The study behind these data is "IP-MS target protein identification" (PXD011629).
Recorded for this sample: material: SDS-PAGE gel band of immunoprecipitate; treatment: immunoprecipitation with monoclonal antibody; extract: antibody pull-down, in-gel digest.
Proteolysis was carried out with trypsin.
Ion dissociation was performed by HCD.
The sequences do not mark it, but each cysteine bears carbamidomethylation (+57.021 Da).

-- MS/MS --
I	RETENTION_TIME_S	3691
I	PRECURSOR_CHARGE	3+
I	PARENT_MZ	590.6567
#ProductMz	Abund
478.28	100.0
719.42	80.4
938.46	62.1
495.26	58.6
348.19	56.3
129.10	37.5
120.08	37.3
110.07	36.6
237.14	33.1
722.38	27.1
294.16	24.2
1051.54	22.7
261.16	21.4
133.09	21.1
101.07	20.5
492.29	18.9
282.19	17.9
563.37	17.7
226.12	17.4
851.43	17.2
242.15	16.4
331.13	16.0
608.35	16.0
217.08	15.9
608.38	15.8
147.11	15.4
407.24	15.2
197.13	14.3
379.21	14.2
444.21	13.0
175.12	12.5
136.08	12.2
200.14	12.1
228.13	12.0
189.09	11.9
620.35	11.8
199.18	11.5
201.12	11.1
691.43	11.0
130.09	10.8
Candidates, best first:
1. VHGLALQISENLFSNK | very high
Modifications: none
Formula: C79H128N22O24
Precursor mass error: +0.6 ppm
Matched intensity: 83%
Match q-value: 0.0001
Protein's organism: Homo sapiens
Observed mass: 1768.948 Da
Stretches of unproven order: V1-H2, L6-Q7
Marked peaks:
147.11	y1
261.16	y2
348.19	y3
495.26	y4
608.35	y5
722.38	y6
851.43	y7
938.46	y8
1051.54	y9
237.14	b2
294.16	b3
407.24	b4
478.28	b5
719.42	b7
129.10	y1-H2O
130.09	y1-NH3
691.43	a7
189.09	int SE-CO
200.14	int NL-CO
201.12	int IS
217.08	int SE
228.13	int NL
242.15	int LQ
331.13	int SEN
379.21	int HGLA
444.21	int ISEN
101.07	Imm-Q
110.07	Imm-H
120.08	Imm-F